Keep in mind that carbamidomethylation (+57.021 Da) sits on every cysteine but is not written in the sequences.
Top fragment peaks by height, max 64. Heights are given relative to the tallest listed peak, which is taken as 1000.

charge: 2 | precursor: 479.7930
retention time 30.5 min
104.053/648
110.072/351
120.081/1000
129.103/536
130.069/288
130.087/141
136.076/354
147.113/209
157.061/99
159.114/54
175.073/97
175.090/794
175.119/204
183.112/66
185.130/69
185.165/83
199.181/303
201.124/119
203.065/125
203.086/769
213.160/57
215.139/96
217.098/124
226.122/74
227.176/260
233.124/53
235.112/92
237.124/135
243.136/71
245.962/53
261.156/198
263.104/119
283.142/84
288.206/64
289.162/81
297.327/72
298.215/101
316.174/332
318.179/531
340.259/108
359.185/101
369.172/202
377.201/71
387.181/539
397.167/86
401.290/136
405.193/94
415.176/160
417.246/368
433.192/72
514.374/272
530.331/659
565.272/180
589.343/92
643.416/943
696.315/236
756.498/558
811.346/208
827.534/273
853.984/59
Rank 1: MAIILVGNK
Certainty: 0.99
Modifications: none
Mass error: +3.5 ppm
Cleavages seen: 8 of 8
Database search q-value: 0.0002
Specificity: one end was not made by the enzyme
Residues whose order the peaks leave open: none
Explained peaks: y1 at 147.113; y2 at 261.156; y3 at 318.179; y4 at 417.246; y5 at 530.331; y6 at 643.416; y7 at 756.498; y8 at 827.534; b2 at 203.086; b3 at 316.174; y1-H2O at 129.103; y1-NH3 at 130.087; a2 at 175.090; internal-AI at 185.130; internal-LV-CO at 185.165; internal-II-CO at 199.181; internal-LV at 213.160; internal-II at 227.176; internal-AII at 298.215; internal-IIL at 340.259; imm(M) at 104.053

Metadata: Recorded for this sample: organism: Plasmodium falciparum; strain: NF54; extract: streptavidin pull-down of biotinylated proteins; method: nanoLC-MS/MS Orbitrap Exploris 480 DDA positive mode. Protease: trypsin. MS/MS fragmentation: HCD.